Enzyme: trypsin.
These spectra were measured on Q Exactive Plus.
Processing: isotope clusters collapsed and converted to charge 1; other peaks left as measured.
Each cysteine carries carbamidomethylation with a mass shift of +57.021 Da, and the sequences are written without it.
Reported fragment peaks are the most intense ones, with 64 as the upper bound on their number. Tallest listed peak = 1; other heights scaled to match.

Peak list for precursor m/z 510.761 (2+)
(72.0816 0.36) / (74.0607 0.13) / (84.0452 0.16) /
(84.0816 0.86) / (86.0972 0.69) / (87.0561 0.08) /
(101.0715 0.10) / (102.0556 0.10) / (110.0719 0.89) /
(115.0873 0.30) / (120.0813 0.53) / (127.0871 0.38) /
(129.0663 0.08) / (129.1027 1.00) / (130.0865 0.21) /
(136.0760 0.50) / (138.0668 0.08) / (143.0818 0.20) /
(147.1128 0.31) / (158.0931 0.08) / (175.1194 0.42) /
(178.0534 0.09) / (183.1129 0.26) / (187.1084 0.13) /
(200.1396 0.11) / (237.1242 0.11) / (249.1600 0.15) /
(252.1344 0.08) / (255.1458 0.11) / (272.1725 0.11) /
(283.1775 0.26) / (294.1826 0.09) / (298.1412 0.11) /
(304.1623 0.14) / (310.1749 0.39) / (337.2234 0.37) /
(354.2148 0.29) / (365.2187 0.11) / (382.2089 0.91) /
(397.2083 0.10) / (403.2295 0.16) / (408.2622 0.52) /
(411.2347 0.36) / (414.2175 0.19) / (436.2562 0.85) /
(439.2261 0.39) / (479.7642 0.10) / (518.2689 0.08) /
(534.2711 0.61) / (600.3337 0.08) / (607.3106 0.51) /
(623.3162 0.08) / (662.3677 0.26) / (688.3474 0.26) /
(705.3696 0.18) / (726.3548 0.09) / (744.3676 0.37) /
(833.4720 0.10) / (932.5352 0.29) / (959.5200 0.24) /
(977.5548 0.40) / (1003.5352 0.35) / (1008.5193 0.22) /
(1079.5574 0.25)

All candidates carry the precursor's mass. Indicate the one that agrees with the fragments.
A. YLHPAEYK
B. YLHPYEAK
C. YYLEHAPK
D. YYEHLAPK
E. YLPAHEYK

Choice A, YLHPAEYK.

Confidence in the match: firm
Identified fragments: Imm-E-H2O 84.05, Imm-K-NH3 84.08, Imm-L/I 86.10, Imm-E 102.06, Imm-H 110.07, y1-H2O 129.10, y1-NH3 130.09, Imm-Y 136.08, y1 147.11, a2 249.16, internal PAE 298.14, y5++ 304.16, y2 310.17, b3 414.22, y3 439.23, y5 607.31, y6-H2O 726.35, y6 744.37